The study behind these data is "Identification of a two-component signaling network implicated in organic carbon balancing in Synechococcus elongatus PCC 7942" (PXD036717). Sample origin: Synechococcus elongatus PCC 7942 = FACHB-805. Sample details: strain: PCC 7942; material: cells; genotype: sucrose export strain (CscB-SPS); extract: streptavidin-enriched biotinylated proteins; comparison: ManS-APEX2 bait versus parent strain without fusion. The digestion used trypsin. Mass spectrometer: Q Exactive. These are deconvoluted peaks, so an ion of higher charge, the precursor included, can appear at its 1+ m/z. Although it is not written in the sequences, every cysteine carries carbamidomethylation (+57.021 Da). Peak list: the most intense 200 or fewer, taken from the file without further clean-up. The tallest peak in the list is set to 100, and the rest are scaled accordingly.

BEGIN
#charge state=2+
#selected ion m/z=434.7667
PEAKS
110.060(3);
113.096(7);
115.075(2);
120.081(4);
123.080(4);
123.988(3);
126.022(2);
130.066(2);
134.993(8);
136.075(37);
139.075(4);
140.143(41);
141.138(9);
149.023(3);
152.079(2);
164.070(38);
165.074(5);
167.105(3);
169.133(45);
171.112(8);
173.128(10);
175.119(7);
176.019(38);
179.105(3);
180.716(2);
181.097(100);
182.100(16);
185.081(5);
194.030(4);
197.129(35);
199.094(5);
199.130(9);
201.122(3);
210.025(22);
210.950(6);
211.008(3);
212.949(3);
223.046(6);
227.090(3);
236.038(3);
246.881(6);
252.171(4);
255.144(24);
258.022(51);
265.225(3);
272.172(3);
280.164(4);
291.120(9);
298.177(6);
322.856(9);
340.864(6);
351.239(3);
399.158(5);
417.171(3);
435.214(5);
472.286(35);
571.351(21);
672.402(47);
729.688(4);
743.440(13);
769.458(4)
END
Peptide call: VPVTVTPR, 55%; else VPTVVTPR, 40%
These differ by one swap of neighbours.
Fragment assignments for the first candidate: 169.133 is a2; 175.119 is y1; 197.129 is b2; 255.144 is y2-NH3; 272.172 is y2; 280.164 is internal PVT-H2O; 298.177 is internal PVT; 472.286 is y4; 672.402 is y6; 769.458 is y7